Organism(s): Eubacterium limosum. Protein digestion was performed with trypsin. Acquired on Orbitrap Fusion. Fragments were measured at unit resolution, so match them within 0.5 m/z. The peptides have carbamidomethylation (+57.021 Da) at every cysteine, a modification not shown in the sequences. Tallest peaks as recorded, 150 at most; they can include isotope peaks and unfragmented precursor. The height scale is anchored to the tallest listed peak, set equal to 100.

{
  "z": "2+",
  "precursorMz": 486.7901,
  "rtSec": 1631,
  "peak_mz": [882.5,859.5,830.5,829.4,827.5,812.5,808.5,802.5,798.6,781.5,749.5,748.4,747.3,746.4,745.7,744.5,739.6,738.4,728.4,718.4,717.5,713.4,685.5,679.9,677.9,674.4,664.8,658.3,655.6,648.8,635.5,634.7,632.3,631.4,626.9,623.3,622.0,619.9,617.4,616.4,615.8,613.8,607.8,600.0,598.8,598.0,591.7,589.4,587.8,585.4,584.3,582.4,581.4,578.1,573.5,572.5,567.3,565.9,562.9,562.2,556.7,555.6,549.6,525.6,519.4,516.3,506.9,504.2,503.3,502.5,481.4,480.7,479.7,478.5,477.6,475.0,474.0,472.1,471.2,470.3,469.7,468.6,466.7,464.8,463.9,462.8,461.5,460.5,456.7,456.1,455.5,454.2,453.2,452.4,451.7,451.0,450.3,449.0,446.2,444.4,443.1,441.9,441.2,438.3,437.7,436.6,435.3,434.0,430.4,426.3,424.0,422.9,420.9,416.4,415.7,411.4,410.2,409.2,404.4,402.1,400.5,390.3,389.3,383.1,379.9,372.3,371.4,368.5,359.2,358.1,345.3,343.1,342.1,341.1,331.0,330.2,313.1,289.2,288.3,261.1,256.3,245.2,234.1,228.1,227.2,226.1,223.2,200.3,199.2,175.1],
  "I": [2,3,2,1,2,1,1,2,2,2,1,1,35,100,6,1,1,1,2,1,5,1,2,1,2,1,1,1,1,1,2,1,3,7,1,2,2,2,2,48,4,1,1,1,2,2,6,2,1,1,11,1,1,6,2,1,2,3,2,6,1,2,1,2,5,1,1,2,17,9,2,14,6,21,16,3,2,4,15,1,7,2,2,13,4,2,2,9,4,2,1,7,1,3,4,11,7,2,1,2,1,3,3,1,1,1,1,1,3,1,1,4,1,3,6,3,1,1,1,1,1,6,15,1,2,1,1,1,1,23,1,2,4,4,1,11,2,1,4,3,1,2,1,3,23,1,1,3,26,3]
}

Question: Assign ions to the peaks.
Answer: 175.1 y1 +R, 288.3 y2 +L, 389.3 y3 +T, 502.5 y4 +I, 631.4 y5 +E, 746.4 y6 +D, 859.5 y7 +I, 227.2 b2 +LI, 471.2 b4 +DE, 584.3 b5 +I, 685.5 b6 +T, 798.6 b7 +L, 199.2 a2, 477.6 precursor-H2O++, 472.1 b4 iso1, 585.4 b5 iso1, 632.3 y5 iso1, 747.3 y6 iso1

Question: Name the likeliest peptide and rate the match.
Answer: LIDEITLR
Certainty: very strong, 99%

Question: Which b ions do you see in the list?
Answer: b2, b4, b5, b6 and b7.